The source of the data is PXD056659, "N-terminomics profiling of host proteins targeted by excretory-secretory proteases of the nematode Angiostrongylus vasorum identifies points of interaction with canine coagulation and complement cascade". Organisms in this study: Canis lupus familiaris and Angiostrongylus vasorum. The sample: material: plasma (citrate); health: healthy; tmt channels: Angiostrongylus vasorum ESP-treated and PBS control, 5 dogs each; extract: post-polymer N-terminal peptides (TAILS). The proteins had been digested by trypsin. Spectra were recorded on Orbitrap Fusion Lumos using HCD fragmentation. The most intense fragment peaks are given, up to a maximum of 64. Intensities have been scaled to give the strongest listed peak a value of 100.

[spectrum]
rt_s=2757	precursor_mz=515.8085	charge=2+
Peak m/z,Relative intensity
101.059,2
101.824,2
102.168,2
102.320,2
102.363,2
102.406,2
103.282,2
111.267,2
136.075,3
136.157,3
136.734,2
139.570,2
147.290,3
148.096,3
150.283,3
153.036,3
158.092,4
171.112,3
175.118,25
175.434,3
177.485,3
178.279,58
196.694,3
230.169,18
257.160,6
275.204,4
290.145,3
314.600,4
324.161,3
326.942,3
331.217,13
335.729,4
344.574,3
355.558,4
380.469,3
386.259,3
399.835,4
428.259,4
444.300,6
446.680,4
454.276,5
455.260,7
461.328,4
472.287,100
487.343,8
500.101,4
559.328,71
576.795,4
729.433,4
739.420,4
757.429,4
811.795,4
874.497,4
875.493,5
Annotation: 158.092 is y1-NH3, 175.118 is y1, 230.169 is whole tag, 257.160 is y2-NH3, 331.217 is b1, 444.300 is b2, 454.276 is y4-H2O, 455.260 is y4-NH3, 472.287 is y4, 559.328 is b3, 729.433 is a5, 739.420 is b5-H2O, 757.429 is b5
Rank 1: [TMT6plex]-TIDPTVR
Certainty: 95%
Mods: a TMT 6/10/11-plex tag on the N-terminus; Molecular formula: C42[13C]4H80N11[15N]O14; Calculated monoisotopic mass: 1029.6021 Da; Precursor mass error: +0.3 ppm; Intensity explained: 59%; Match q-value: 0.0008; Source protein: Prothrombin (F2, A0A8C0SEK6); Specificity: one end was not made by the enzyme